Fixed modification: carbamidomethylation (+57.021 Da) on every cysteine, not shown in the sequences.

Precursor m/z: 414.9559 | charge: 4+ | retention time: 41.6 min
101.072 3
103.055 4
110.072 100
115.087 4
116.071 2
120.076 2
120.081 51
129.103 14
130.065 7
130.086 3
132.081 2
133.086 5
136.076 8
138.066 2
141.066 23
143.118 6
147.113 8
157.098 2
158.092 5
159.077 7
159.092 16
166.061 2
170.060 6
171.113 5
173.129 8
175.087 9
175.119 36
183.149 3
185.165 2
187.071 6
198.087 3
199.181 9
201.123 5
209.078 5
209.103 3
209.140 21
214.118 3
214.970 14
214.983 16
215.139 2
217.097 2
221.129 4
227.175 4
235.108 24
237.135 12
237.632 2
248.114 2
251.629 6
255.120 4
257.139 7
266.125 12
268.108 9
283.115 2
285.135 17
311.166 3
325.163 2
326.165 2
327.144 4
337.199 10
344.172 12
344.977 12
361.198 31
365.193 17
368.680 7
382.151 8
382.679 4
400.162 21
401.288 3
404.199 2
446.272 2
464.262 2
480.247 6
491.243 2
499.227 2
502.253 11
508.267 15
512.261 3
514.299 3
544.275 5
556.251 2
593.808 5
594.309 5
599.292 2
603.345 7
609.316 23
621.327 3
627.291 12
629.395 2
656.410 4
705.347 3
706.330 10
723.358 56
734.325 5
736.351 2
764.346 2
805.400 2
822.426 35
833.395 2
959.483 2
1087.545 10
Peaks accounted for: 175.12 y1 +R, 361.20 y2 +W, 508.27 y3 +F, 609.32 y4 +T, 723.36 y5 +N, 822.43 y6 +V, 959.48 y7 +H, 480.25 y7^2, 1087.55 y9 +GA, 544.28 y9^2, 593.81 y10^2 +V, 187.07 b2 +AD, 627.29 b6, 158.09 y1-17, 491.24 y3-17, 705.35 y5-18, 706.33 y5-17, 805.40 y6-17, 159.08 a2, 599.29 a6, 129.10 int(VG-28), 157.10 int(VG), 209.10 int(AH), 209.14 int(HV-28), 214.12 int(VN), 237.14 int(HV), 257.14 int(FH-28), 266.13 int(GAH), 285.14 int(FH), 365.19 int(HVGA), 400.16 int(DFH), 499.23 int(DFHV), 110.07 imm H, 120.08 imm F, 159.09 imm W, 594.31 y10^2 M+1
Potential peptides:
1) ADFHVGAHVNTFWR (99%)
Modifications: none
Protein: Cleavage and polyadenylation specificity factor subunit 1 (CPSF1, Q10570)
Location: 1300-1313

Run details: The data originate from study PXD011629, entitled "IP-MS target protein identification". Sample details: material: SDS-PAGE gel band of immunoprecipitate; treatment: immunoprecipitation with monoclonal antibody; extract: antibody pull-down, in-gel digest. Proteins were cut into peptides with trypsin. Method used for fragmentation: HCD.